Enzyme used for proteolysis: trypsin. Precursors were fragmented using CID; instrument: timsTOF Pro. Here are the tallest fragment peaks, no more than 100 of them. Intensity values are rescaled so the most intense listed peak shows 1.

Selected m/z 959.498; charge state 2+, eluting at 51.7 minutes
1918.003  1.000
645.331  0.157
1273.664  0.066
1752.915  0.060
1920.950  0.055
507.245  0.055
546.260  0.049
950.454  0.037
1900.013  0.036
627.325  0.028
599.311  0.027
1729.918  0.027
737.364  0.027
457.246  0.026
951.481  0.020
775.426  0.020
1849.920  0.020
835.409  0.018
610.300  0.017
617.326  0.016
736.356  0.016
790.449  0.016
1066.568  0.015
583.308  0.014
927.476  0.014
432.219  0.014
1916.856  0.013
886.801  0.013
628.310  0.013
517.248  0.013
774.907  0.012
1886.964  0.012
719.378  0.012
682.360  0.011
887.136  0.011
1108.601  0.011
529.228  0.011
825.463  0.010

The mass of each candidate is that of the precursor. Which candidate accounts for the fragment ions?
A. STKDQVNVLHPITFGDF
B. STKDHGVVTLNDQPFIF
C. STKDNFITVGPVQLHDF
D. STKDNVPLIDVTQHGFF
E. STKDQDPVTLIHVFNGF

D = STKDNVPLIDVTQHGFF. Looking at matched b and y ions, we get 2 for A, 2 for B, 3 for C, 10 for D and 2 for E.

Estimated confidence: 99%
Fragment ions: {"b4": 432.219, "int KDNV": 457.246, "y4": 507.245, "b5-17": 529.228, "b5": 546.260, "b11-17(2+)": 583.308, "b6-18": 627.325, "b6-17": 628.310, "b6": 645.331, "y6": 736.356, "b14(2+)": 774.907, "y7": 835.409, "y8": 950.454, "b10-17": 1066.568, "y11": 1273.664, "y15": 1729.918, "b16": 1752.915, "parent": 1918.003}